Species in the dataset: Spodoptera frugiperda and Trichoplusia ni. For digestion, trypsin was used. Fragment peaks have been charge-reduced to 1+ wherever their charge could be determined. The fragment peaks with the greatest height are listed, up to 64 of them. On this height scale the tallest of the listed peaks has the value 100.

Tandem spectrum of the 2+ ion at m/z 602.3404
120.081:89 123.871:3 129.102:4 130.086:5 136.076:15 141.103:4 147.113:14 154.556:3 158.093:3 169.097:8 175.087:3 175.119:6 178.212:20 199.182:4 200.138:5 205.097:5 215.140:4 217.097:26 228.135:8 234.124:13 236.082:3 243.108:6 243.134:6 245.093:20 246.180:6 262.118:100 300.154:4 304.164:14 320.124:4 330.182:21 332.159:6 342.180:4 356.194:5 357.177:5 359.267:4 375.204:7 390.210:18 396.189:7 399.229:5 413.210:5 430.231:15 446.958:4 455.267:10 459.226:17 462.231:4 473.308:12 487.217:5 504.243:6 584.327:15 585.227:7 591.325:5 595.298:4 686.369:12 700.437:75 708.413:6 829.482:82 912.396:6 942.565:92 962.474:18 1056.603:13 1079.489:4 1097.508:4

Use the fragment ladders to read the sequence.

In neutral form, the 2+ precursor at m/z 602.3404 has a mass of 1202.666 Da.

y ions in order from the C-terminus, measured from water plus a proton (19.018):
y1 147.113: +128.095 = K
y2 246.180: +99.067 = V
y3 359.267: +113.087 = L/I
y4 473.308: +114.041 = N
y6 700.437: +227.129 = perhaps A + R, or L/I + N, or Q + V (order unknown)
y7 829.482: +129.045 = E
y8 942.565: +113.083 = L/I
y9 1056.603: +114.038 = N
From the final y ion to the whole peptide (MH+): 147.07 = F

Reading the b ions from the N-terminus, with a proton (1.007) as the start:
b2 262.118: +261.111 = perhaps F + N (order unknown)
b3 375.204: +113.086 = L/I
b4 504.243: +129.039 = E

These steps get as far as FNLE{227.129}NLVK, leaving the gaps open. L is written for L/I.

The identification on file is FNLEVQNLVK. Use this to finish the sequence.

227.129 Da is VQ, whose residues add up to 227.127.
Total: 1202.666 Da calculated, 1202.666 Da from the precursor.

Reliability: 0.99
Fragment ions: 120.081: imm F; 129.102: y1-H2O; 130.086: y1-NH3; 147.113: y1; 200.138: NL-CO internal; 215.140: LE-CO internal; 228.135: NL internal; 234.124: a2; 243.108: QN internal; 243.134: LE internal; 245.093: b2-NH3; 246.180: y2; 262.118: b2; 342.180: VQN internal; 356.194: QNL internal; 357.177: NLE internal; 359.267: y3; 375.204: b3; 473.308: y4; 487.217: b4-NH3; 504.243: b4; 700.437: y6; 829.482: y7; 942.565: y8; 1056.603: y9